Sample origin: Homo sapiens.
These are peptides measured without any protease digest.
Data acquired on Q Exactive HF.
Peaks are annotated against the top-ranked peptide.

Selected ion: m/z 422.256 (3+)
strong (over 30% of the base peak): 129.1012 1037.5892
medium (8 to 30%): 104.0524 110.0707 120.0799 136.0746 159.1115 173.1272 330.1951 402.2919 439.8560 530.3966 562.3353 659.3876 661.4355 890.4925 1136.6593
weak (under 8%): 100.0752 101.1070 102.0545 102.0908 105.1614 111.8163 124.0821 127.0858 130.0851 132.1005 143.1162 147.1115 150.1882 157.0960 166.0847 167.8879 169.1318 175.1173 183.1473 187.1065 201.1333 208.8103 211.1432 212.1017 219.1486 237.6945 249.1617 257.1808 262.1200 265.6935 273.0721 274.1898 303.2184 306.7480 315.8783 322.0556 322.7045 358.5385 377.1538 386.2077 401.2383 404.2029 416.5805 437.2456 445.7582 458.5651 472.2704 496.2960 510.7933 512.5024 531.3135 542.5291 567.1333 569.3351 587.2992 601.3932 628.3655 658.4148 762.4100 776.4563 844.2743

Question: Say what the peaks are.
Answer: 147.1115: y1, 303.2184: y2, 402.2919: y3, 530.3966: y4, 265.6935: y4 2+, 661.4355: y5, 776.4563: y6, 890.4925: y7, 445.7582: y7 2+, 1037.5892: y8, 1136.6593: y9, 130.0851: y1-NH3, 257.1808: y4-NH3 2+, 322.7045: y5-NH3 2+, 437.2456: y7-NH3 2+, 510.7933: y8-NH3 2+, 211.1432: b2-NH3, 472.2704: b4-NH3, 587.2992: b5-NH3, 101.1070: a1, 416.5805: prec-NH3 3+, 377.1538: int. FND, 104.0524: immonium M, 120.0799: immonium F

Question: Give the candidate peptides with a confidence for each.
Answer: KVFNDMKVRK
Estimated probability: 0.99